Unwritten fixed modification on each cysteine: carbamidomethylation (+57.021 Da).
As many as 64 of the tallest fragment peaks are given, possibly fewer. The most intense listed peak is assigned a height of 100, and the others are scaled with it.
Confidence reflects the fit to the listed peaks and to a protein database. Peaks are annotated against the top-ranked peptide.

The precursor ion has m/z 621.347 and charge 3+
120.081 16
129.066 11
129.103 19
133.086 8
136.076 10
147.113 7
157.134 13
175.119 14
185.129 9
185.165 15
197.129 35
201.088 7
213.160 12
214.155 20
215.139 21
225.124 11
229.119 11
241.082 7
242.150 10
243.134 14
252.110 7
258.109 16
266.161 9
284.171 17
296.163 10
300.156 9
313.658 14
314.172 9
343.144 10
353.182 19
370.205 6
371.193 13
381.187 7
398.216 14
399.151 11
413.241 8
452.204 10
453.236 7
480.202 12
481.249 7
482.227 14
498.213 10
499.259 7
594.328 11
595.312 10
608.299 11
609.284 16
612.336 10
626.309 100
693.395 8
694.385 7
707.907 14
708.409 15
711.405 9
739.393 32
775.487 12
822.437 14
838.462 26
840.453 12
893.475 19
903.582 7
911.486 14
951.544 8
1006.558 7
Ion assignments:
m/z 147.11: y1 +K
m/z 284.17: y2 +H
m/z 398.22: y3 +N
m/z 626.31: y5 +PM
m/z 313.66: y5++
m/z 739.39: y6 +L
m/z 838.46: y7 +V
m/z 951.54: y8 +I
m/z 242.15: b2 +QI
m/z 370.21: b3 +Q
m/z 612.34: b5 +EL
m/z 711.41: b6 +V
m/z 840.45: b7 +E
m/z 911.49: b8 +A
m/z 129.10: y1-H2O
m/z 266.16: y2-H2O
m/z 381.19: y3-NH3
m/z 609.28: y5-NH3
m/z 225.12: b2-NH3
m/z 353.18: b3-NH3
m/z 482.23: b4-NH3
m/z 594.33: b5-H2O
m/z 595.31: b5-NH3
m/z 693.40: b6-H2O
m/z 694.39: b6-NH3
m/z 822.44: b7-H2O
m/z 893.48: b8-H2O
m/z 1006.56: b9-H2O
m/z 214.16: a2
m/z 157.13: internal-AI-CO
m/z 185.13: internal-AI
m/z 185.17: internal-LV-CO
m/z 201.09: internal-EA
m/z 213.16: internal-LV
m/z 215.14: internal-EL-CO
m/z 229.12: internal-VE
m/z 243.13: internal-EL
m/z 252.11: internal-NH
m/z 258.11: internal-QE
m/z 296.16: internal-EAI-H2O
m/z 300.16: internal-VEA
m/z 314.17: internal-EAI
m/z 343.14: internal-PMN
m/z 371.19: internal-IQE
m/z 413.24: internal-LVEA
m/z 480.20: internal-PMNH
First choice: QIQELVEAIVLPMNHK
Match confidence: near certain, 99%
PTMs: none; Molecular formula: C83H140N22O24S; Cleavages seen: 12 of 15; Protein: 26S proteasome regulatory subunit 6A (PSMC3, P17980); Position in protein: 194-209; Taxon: Homo sapiens; Observed mass: 1861.019 Da; Stretches of unproven order: Q1-I2, E4-L5, P12-M13

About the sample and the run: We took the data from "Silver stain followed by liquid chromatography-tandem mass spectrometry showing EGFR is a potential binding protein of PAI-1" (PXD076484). Sample organism: Homo sapiens. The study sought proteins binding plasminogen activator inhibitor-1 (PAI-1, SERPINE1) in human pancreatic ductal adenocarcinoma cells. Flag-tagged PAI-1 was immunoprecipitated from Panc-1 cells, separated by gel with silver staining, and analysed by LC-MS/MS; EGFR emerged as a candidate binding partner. Proteolysis was carried out with trypsin. The instrument in this experiment was Q Exactive Plus; ions were fragmented by HCD.